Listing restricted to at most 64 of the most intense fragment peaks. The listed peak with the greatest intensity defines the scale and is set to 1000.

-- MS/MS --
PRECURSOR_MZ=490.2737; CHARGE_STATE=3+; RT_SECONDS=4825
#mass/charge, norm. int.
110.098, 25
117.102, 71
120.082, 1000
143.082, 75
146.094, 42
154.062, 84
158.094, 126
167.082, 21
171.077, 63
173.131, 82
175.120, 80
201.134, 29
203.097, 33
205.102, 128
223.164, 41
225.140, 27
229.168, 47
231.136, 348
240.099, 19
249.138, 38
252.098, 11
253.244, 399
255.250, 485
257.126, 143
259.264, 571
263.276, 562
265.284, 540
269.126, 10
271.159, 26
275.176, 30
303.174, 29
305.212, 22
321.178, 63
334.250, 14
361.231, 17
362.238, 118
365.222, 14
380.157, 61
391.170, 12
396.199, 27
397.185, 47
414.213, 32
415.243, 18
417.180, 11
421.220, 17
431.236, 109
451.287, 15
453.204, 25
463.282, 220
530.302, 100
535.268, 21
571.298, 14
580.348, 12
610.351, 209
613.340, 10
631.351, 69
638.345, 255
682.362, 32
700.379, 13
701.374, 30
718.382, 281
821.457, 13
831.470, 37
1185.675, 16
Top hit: (tmtpro)-GEFISTVQQR
Match confidence: near certain
Mods: a TMTpro tag on the N-terminus; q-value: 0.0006; Protein match: Malate dehydrogenase (Mdh1, G3HDQ2); Position in protein: 221-230; Stretches of unproven order: E2-F3
Assigned peaks: [(175.12, "y1"), (303.17, "y2"), (431.24, "y3"), (530.30, "y4"), (631.35, "y5"), (718.38, "y6"), (831.47, "y7"), (362.24, "b1"), (638.35, "b3"), (158.09, "y1-NH3"), (414.21, "y3-NH3"), (613.34, "y5-H2O"), (700.38, "y6-H2O"), (463.28, "a2"), (610.35, "a3"), (120.08, "immonium F"), (305.21, "cleaved tag")]

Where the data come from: The sample analysed here came from Cricetulus griseus. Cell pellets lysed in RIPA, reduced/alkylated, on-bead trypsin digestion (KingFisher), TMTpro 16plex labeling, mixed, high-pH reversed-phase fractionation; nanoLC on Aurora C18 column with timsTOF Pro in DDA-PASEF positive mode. Experimental condition: run type: fraction series; strain: CHO-K1 GS; material: cells; extract: tryptic peptides, high pH reversed-phase fraction; fraction: fraction 2. Digest: trypsin. Recorded on timsTOF Pro.